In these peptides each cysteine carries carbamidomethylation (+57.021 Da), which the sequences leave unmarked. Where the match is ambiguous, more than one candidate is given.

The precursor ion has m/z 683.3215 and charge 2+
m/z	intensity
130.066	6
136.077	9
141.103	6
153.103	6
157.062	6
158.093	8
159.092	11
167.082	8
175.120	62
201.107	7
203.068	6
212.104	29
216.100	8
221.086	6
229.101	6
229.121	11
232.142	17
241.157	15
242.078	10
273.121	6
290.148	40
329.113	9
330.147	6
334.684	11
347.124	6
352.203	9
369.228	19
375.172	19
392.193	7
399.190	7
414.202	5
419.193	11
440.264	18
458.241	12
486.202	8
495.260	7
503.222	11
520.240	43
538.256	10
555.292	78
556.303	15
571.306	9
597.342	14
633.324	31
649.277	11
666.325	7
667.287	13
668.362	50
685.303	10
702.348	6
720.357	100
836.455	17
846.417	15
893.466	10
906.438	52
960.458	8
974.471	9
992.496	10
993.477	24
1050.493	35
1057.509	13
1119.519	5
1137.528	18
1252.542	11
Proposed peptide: LN(deam)SGSWSLTEDR
Assignment confidence: 0.99
Competing matches: nothing close
Modifications: deamidation on N2
Precursor mass error: +5.6 ppm
Intensity explained: 45%
Bonds covered: 11 of 11
Organism: Homo sapiens
What each peak is:
- 158.093: y1-NH3
- 159.092: imm W
- 175.120: y1
- 203.068: int N(deam)S
- 229.121: b2
- 273.121: y2-NH3
- 290.148: y2
- 347.124: int N(deam)SGS
- 419.193: y3
- 520.240: y4
- 633.324: y5
- 702.348: y6-H2O
- 720.357: y6
- 906.438: y7
- 993.477: y8
- 1050.493: y9
- 1119.519: y10-H2O
- 1137.528: y10
- 1252.542: y11

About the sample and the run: Source organism: Homo sapiens. Enzyme: trypsin. The peptide ions were fragmented by HCD.